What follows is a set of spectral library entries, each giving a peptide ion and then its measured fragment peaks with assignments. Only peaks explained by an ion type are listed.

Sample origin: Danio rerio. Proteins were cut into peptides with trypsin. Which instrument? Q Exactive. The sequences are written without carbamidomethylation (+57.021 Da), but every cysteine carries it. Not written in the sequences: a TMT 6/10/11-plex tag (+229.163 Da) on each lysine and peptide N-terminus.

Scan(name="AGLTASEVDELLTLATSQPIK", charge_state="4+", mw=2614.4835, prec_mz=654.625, mass=[101.072,102.056,173.092,187.144,189.087,197.129,199.071,215.103,215.139,216.098,217.082,230.171,245.077,358.161,358.229,376.276,443.318,471.313,489.361,554.352,572.361,586.413,625.388,643.398,697.442,712.420,730.429,801.505,831.478,841.461,859.472,902.552,958.541,973.588,1073.568,1202.611], y=[6.0,16.9,6.8,14.5,5.7,6.0,10.6,5.7,13.5,5.2,18.3,24.4,21.1,9.9,14.6,57.6,6.6,32.4,17.4,10.9,31.4,100.0,5.7,31.0,10.4,20.9,26.8,5.9,9.5,8.2,50.1,9.0,9.6,6.2,16.4,17.3], ann=["imm Q","imm E","TA internal","LT-CO internal","TS internal","LT-H2O internal","SE-H2O internal","VD internal","LT internal","SQ internal","SE internal","intact tag","DE internal","DEL internal","b2","y1","a3","b3","y2","b4-H2O","b4","y3","b5-H2O","b5","y4-NH3","b6-H2O","b6","y5","a7","b7-H2O","b7","y6","b8","y7","b9","b10"])
Certainty: confident

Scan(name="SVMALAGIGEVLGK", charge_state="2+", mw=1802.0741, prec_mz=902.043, mass=[230.171,317.203,416.271,433.297,546.382,547.312,618.350,731.431,802.471,831.514,859.493], y=[64.9,24.5,26.3,25.3,22.4,64.0,100.0,24.9,26.8,17.8,21.2], ann=["intact tag","b1","b2","y2","y3","b3","b4","b5","b6","y6","b7"])
Certainty: confident

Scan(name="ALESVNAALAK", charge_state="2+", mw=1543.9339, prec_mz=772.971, mass=[230.170,273.212,301.207,376.276,386.297,414.291,447.312,515.340,543.334,560.398,612.358,630.366,631.434,701.440,702.471,729.437,816.516,843.478,914.516,985.551,1002.617,1098.636], y=[100.0,14.8,38.7,46.3,6.4,19.7,22.8,7.6,28.1,15.7,6.0,30.1,15.9,7.4,7.1,12.5,12.4,23.4,24.5,21.0,8.1,9.6], ann=["intact tag","a1","b1","y1","a2","b2","y2","a3","b3","y3","b4-H2O","b4","y4","a5","y5","b5","y6","b6","b7","b8","y8","b9"])
Certainty: confident

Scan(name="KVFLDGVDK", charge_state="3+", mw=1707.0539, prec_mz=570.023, mass=[120.081,230.171,294.218,376.276,417.287,491.302,531.343,587.428,609.386,647.395,762.423,946.646], y=[7.4,100.0,21.0,58.1,25.0,19.2,10.9,23.6,6.2,43.6,9.1,6.2], ann=["imm F","intact tag","b1++","y1","b3++","y2","b5++","b1","b7++","y4","y5","b4"])
Certainty: confident

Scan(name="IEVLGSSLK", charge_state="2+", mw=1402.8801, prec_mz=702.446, mass=[102.056,230.170,315.259,343.254,376.276,444.303,472.297,489.360,543.372,571.367,576.393,663.427,684.450,720.447,741.474,828.499,833.529,932.598,1061.642], y=[4.7,100.0,16.8,24.1,30.0,3.8,28.2,9.3,7.9,22.0,2.8,2.8,3.8,12.7,4.0,3.1,10.7,3.9,4.5], ann=["imm E","intact tag","a1","b1","y1","a2","b2","y2","a3","b3","y3","y4","b4","y5","b5","b6","y6","y7","y8"])
Certainty: confident